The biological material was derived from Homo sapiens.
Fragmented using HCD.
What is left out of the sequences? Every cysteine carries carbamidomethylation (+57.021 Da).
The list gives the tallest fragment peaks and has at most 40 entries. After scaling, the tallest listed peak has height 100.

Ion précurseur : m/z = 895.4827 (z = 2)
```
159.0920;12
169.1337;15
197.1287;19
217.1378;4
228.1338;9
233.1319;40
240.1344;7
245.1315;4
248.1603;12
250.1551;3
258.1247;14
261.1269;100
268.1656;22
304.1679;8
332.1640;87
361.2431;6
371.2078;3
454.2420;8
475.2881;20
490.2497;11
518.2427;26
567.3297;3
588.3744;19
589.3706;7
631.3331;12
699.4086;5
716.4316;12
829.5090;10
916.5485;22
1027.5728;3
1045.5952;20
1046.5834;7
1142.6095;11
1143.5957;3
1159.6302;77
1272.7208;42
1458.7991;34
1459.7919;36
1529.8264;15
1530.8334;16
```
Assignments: 248.1603: y2 +TK, 361.2431: y3 +L, 475.2881: y4 +N, 588.3744: y5 +L, 716.4316: y6 +Q, 829.5090: y7 +L, 916.5485: y8 +S, 1045.5952: y9 +E, 1159.6302: y10 +N, 1272.7208: y11 +I, 1458.7991: y12 +W, 1529.8264: y13 +A, 261.1269: b2 +M[Oxidation]L, 332.1640: b3 +A, 518.2427: b4 +W, 631.3331: b5 +I, 699.4086: y6-NH3, 1027.5728: y9-H2O, 1142.6095: y10-NH3, 197.1287: b2-CH4SO, 268.1656: b3-CH4SO, 454.2420: b4-CH4SO, 567.3297: b5-CH4SO, 233.1319: a2, 304.1679: a3, 490.2497: a4, 228.1338: internal IN, 258.1247: internal AW, 371.2078: internal LAW, 159.0920: immonium W, 1459.7919: y12 isotope, 1530.8334: y13 isotope
What it could be:
1. M[Oxidation]LAWINESLQLNLTK [0.99]
Mods: oxidation on M1
Calculated monoisotopic mass: 1788.9444 Da
Share of listed intensity explained: 94%
Protein's organism: Homo sapiens
Observed mass: 1788.951 Da